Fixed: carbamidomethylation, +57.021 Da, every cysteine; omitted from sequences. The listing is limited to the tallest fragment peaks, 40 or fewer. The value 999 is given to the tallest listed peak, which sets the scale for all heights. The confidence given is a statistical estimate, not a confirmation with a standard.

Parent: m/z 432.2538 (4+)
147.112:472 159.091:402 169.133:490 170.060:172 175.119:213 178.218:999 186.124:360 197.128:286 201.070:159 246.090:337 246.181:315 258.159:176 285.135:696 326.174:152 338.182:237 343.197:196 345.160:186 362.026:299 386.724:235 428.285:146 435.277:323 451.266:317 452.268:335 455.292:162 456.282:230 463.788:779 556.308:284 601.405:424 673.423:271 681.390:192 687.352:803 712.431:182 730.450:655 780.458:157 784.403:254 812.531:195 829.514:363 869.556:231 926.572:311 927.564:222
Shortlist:
1) MNVDKVIPVEK[GG]LVK | 0.99
Modifications: a diglycine remnant of ubiquitin on K11
Formula: C77H136N20O22S
Calculated mass: 1724.9859 Da
Bond coverage: 9 of 13
Protein: Microtubule-associated protein RP/EB family member 2 (MAPRE2, Q15555)
Protein positions: 128-141
Measured neutral mass: 1724.986 Da
Fragment matches: 147.112 (y1) | 246.090 (b2) | 246.181 (y2) | 326.174 (int. PVE) | 343.197 (int. VDK) | 345.160 (b3) | 456.282 (int. DKVI) | 463.788 (y7(2+)) | 601.405 (y4) | 681.390 (int. PVEK[GG]L) | 687.352 (b6) | 712.431 (y5-H2O) | 730.450 (y5) | 780.458 (int. PVEK[GG]LV) | 829.514 (y6) | 926.572 (y7)

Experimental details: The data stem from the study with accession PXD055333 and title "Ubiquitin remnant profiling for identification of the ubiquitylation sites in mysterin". This one is from Homo sapiens. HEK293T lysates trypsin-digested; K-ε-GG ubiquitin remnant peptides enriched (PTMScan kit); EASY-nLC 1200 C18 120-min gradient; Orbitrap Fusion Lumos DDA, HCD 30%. Sample details: strain: HEK293T; material: cells; genotype: mysterin wild type overexpression; extract: K-ε-GG ubiquitin remnant peptide enrichment. Proteolytic enzyme: trypsin. Instrument and fragmentation method: Orbitrap Fusion Lumos, HCD.